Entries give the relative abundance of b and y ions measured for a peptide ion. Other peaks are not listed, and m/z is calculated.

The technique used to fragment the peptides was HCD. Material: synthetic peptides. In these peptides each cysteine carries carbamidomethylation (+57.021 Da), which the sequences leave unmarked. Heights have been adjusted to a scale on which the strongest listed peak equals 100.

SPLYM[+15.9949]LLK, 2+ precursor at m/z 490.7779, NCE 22
147.113,15(y1) 185.092,28(b2) 260.197,5(y2) 298.176,15(b3)
373.281,3(y3) 398.736,24(y6^2+) 447.262,100(y7^2+) 461.239,3(b4)
520.316,11(y4) 608.275,2(b5) 683.380,48(y5) 721.359,7(b6)
796.464,58(y6) 834.443,12(b7) 893.516,4(y7)

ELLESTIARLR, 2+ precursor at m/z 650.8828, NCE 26
175.119,58(y1) 243.134,66(b2) 288.203,12(y2) 356.218,11(b3)
408.756,100(y7^2+) 529.819,30(y9^2+) 586.362,90(y10^2+) 816.505,11(y7)
945.548,13(y8) 1126.647,37(b10)

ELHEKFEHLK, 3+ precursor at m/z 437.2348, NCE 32
147.113,96(y1) 199.132,12(y3^2+) 243.134,5(b2) 260.197,59(y2)
337.187,14(y5^2+) 380.193,55(b3) 397.256,56(y3) 401.235,13(y6^2+)
465.756,19(y7^2+) 509.235,7(b4) 525.754,26(b8^2+) 526.298,41(y4)
534.285,100(y8^2+) 582.296,45(b9^2+) 590.827,15(y9^2+) 637.330,7(b5)
673.367,58(y5) 784.399,22(b6) 801.462,26(y6) 913.441,5(b7)
930.504,22(y7)

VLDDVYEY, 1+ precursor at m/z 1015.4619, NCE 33
182.081,4(y1) 213.160,38(b2) 311.124,3(y2) 328.187,19(b3)
443.214,100(b4) 474.187,4(y3) 542.282,15(b5) 705.345,2(b6)
834.388,2(b7)

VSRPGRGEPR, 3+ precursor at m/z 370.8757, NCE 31
175.119,14(y1) 187.108,4(b2) 272.172,100(y2) 327.196,9(b6^2+)
343.209,5(b3) 355.706,4(b7^2+) 384.709,31(y7^2+) 420.228,73(b8^2+)
458.236,6(y4) 468.754,6(b9^2+) 506.276,4(y9^2+)

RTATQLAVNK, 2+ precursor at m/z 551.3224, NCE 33
147.113,79(y1) 261.156,53(y2) 279.653,6(b5^2+) 336.195,17(b6^2+)
360.224,13(y3) 371.714,15(b7^2+) 431.261,6(y4) 558.299,50(b5)
671.383,41(b6) 742.421,100(b7) 841.489,61(b8) 955.532,33(b9)